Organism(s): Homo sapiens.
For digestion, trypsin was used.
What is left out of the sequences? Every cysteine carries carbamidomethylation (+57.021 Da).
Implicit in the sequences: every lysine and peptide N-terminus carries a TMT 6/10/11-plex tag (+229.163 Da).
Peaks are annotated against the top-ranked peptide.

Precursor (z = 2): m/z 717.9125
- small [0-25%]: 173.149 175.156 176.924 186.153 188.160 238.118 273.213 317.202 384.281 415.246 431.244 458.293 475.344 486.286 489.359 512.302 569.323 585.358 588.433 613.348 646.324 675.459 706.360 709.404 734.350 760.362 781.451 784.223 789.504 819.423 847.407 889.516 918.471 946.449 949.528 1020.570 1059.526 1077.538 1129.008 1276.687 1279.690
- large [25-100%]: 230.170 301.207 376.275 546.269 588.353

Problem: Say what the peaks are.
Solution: 230.170 = tag ion, 273.213 = a1, 301.207 = b1, 376.275 = y1, 415.246 = b2, 458.293 = a3, 486.286 = b3, 489.359 = y2, 588.433 = y3, 646.324 = b4, 675.459 = y4, 709.404 = parent-17^2+, 760.362 = b5, 789.504 = y5, 918.471 = a7, 946.449 = b7, 949.528 = y6, 1020.570 = y7

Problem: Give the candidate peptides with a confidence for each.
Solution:
  ANACNSVIK (99%)